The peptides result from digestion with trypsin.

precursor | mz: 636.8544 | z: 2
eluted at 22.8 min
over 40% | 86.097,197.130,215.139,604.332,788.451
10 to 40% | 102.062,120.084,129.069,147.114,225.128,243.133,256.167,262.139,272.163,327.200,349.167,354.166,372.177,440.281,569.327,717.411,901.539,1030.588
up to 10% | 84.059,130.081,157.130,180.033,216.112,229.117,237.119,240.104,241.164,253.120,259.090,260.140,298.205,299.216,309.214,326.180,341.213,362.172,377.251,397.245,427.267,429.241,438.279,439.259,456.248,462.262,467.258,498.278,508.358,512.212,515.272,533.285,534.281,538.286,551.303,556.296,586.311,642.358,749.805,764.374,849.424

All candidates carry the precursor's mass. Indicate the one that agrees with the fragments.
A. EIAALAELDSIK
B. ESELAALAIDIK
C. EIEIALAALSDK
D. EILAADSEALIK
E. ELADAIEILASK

The answer is C, EIEIALAALSDK. b and y ions that find a matching peak: 6 for A, 1 for B, 13 for C, 5 for D and 3 for E.

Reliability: 0.99
Ion assignments: 215.139 is a(2) | 788.451 is y(8) | 604.332 is y(6) | 86.097 is imm L/I | 225.128 is b(2)-H2O | 256.167 is int(ALA) | 349.167 is y(3) | 717.411 is y(7) | 354.166 is b(3)-H2O | 372.177 is b(3) | 147.114 is y(1) | 901.539 is y(9) | 1030.588 is y(10) | 327.200 is int(ALAA) | 243.133 is b(2) | 272.163 is int(ALS) | 262.139 is y(2) | 533.285 is y(5) | 538.286 is b(5)-H2O | 467.258 is b(4)-H2O | 462.262 is y(4) | 534.281 is y(5) 13C | 515.272 is y(5)-H2O | 586.311 is y(6)-H2O | 556.296 is b(5)